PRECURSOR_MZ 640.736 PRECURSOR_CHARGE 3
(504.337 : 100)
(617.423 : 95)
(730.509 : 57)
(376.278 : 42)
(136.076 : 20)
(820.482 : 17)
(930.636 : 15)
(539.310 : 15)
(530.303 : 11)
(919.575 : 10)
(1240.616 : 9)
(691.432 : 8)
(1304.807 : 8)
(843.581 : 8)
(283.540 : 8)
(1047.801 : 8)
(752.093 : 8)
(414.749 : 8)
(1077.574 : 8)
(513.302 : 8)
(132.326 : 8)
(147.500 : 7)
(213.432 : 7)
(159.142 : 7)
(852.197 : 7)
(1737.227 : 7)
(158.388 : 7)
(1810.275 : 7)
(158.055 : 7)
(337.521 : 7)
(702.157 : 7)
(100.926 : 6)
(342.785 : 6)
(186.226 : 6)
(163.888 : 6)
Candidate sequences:
#1 YGK[TMT6plex]LEVASLLLQK[TMT6plex] (confidence 99%)
Modified residues: a TMT 6/10/11-plex tag on K3 and a TMT 6/10/11-plex tag on K13
Bonds covered: 8 of 12
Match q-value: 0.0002
From protein: Ankyrin-3 (Ank3, G5E8K5)
Location: 558-570
Species: Mus musculus
What each peak is: {"imm(Y)": 136.08, "y1": 376.28, "y2": 504.34, "b8-18(2+)": 530.30, "b8(2+)": 539.31, "y3": 617.42, "b4": 691.43, "y4": 730.51, "b5": 820.48, "y5": 843.58, "y6": 930.64}

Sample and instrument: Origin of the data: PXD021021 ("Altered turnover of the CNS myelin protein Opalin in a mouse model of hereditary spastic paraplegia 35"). Organism: Mus musculus. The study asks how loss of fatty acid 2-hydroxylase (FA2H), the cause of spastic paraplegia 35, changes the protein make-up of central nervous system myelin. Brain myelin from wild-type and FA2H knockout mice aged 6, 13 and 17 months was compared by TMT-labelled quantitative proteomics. Peptides were generated by digestion with trypsin. Acquisition instrument: LTQ Orbitrap Velos. Fragments with a clear isotope pattern were recalculated as singly charged ions.